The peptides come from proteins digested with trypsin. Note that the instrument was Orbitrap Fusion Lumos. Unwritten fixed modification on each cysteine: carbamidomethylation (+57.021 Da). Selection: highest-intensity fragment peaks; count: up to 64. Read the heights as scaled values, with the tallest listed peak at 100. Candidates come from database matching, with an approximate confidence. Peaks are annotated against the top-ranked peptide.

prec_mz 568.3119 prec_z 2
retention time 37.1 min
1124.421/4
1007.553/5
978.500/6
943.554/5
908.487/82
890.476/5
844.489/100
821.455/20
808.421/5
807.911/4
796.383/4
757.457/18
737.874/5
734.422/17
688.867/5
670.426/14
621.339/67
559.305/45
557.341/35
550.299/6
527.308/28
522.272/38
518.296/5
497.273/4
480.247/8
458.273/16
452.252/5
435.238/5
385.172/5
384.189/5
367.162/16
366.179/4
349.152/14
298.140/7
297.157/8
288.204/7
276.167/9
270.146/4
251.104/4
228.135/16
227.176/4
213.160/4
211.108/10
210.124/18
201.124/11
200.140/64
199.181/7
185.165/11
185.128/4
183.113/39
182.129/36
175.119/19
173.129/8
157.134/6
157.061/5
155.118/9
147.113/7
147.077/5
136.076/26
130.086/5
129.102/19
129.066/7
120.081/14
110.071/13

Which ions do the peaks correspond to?
175.119  y1 +R
288.204  y2 +L
435.238  y3 +M(ox)
522.272  y4 +S
621.339  y5 +V
734.422  y6 +I
821.455  y7 +S
908.487  y8 +S
1007.553  y9 +V
228.135  b2 +QV
458.273  y4-CH4SO
557.341  y5-CH4SO
670.426  y6-CH4SO
757.457  y7-CH4SO
844.489  y8-CH4SO
890.476  y8-H2O
943.554  y9-CH4SO
210.124  b2-H2O
211.108  b2-NH3
297.157  b3-H2O
298.140  b3-NH3
384.189  b4-H2O
385.172  b4-NH3
497.273  b5-H2O
200.140  a2
559.305  p-H2O++
173.129  internal SI-CO
183.113  internal SI-H2O
185.165  internal IV-CO
201.124  internal SI
213.160  internal IV

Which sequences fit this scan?
QVSSIVSM(ox)LR, probability 0.99